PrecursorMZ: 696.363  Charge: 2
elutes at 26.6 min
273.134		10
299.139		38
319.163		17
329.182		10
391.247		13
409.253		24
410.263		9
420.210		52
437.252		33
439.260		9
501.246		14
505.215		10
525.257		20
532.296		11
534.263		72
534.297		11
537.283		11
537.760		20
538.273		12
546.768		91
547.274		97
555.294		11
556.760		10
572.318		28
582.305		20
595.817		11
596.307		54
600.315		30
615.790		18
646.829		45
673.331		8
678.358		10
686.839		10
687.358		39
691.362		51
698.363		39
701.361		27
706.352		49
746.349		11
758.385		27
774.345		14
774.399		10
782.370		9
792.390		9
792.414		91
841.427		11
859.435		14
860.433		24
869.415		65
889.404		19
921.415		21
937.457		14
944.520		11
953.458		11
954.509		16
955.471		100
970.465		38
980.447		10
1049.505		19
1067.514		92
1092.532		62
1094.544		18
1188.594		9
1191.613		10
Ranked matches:
1) VTVHYTGTLTN(+0.98)GK [95%]
PTMs: deamidation on N11
Calculated monoisotopic mass: 1390.7092 Da
Intensity explained: 56%
Backbone bonds with an ion: 11 of 12
Peak labels:
955.47	y_9
547.27	y_10++ M+1
792.41	y_8
546.77	y_10++
1092.53	y_10
596.31	y_11++
420.21	y_4
691.36	y_7
646.83	y_12++
687.36	precursor-H2O++
437.25	b_4
600.32	b_5
572.32	a_5
701.36	b_6
758.39	b_7
537.76	y_10-H2O++
582.31	b_5-H2O
319.16	y_3
954.51	b_9-H2O
937.46	y_9-H2O
501.25	TVHY internal
859.44	b_8
537.28	b_10++
841.43	b_8-H2O
1191.61	y_11
774.40	y_8-H2O
1188.59	b_11

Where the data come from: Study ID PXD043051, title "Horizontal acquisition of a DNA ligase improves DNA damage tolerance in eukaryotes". The biological material was derived from Adineta vaga. Experimental condition: material: whole animal soluble protein extract. Digestion was done with trypsin. Data acquired on timsTOF Pro.